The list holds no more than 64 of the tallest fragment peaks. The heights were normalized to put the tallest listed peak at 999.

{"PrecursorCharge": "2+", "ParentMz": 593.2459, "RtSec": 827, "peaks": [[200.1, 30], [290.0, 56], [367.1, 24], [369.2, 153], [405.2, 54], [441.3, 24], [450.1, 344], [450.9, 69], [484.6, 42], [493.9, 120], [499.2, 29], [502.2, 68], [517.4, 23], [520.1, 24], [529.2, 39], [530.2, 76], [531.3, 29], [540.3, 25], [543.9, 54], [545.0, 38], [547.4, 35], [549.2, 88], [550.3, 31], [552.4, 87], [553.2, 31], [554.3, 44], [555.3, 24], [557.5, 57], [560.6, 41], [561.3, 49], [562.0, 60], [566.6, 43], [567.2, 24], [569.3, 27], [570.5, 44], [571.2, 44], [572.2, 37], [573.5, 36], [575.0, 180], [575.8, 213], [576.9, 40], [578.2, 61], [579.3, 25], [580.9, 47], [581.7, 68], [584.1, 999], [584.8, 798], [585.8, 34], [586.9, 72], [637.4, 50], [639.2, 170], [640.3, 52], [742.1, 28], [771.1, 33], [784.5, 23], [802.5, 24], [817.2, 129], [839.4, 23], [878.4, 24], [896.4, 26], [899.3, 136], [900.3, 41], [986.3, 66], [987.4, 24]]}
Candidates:
1) QASPYSM(+15.99)DDR, very strong, 99%
Modified residues: oxidation on M7
Calculated monoisotopic mass: 1184.4768 Da
Error: +0.4 ppm
Backbone bonds with an ion: 5 of 9
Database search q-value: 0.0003
Observed mass: 1184.477 Da
Specificity: one end was not made by the enzyme
Order not fixed by the main ion series: Q1-A2, P4-Y5, S6-M7, D9-R10
Peak annotations: {"584.1": "precursor-H2O 2+", "450.1": "y7 2+", "639.2": "y5", "899.3": "y7", "493.9": "y8 2+", "530.2": "b5-NH3", "986.3": "y8", "290.0": "y2", "405.2": "y3", "640.3": "y5 iso1", "900.3": "y7 iso1", "200.1": "b2", "531.3": "b5-NH3 iso1", "896.4": "b8", "987.4": "y8 iso1", "367.1": "b4-NH3", "878.4": "b8-H2O"}

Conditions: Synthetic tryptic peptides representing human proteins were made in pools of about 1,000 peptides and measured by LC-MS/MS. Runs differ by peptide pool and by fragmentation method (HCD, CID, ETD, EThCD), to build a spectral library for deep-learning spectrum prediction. Recorded for this sample: run type: standard; material: synthetic tryptic peptide pool. Instrument: Orbitrap Fusion ETD, CID. Low-resolution MS/MS; allow 0.5 m/z on fragment masses. These are synthetic peptides, not a digest.